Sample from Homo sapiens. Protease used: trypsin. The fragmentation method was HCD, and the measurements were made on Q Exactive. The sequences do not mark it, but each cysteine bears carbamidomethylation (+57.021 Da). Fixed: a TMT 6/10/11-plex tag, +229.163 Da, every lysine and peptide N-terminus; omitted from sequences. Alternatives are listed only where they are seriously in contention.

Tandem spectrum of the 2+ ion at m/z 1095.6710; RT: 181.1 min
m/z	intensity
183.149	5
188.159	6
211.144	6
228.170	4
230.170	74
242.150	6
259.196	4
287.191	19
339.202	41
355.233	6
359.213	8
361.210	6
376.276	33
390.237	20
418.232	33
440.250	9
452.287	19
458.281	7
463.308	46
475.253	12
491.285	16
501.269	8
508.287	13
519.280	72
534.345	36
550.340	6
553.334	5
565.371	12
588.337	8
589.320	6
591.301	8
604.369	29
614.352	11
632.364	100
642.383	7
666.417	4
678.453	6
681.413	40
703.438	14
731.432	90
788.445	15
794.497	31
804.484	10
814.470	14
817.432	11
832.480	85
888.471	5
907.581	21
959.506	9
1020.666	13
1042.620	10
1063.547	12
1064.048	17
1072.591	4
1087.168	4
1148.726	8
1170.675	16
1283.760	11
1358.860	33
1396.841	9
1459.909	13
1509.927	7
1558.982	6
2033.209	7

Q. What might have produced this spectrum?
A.
- GMTLVTPLQLLLFASK [confident, 99%]

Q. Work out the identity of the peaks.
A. 183.149 -> PL-CO internal, 211.144 -> PL internal, 230.170 -> cleaved tag, 242.150 -> LQ internal, 259.196 -> a1, 287.191 -> b1, 339.202 -> PLQ internal, 355.233 -> LQL internal, 376.276 -> y1, 390.237 -> a2, 418.232 -> b2, 440.250 -> TPLQ internal, 452.287 -> PLQL internal, 463.308 -> y2, 491.285 -> a3, 501.269 -> b3-H2O, 519.280 -> b3, 534.345 -> y3, 565.371 -> PLQLL internal, 604.369 -> a4, 614.352 -> b4-H2O, 632.364 -> b4, 678.453 -> PLQLLL internal, 681.413 -> y4, 703.438 -> a5, 731.432 -> b5, 794.497 -> y5, 804.484 -> a6, 814.470 -> b6-H2O, 832.480 -> b6, 907.581 -> y6, 1020.666 -> y7, 1042.620 -> b8, 1148.726 -> y8, 1170.675 -> b9, 1283.760 -> b10, 1358.860 -> y10, 1396.841 -> b11, 1459.909 -> y11, 1509.927 -> b12, 1558.982 -> y12
Likely co-fragmented peptide: EVMLDAALALAAEISSK (2+, m/z 1095.63): 458.281 -> b2, 550.340 -> y3, 589.320 -> b3, 817.432 -> b5, 888.471 -> b6, 959.506 -> b7, 1072.591 -> b8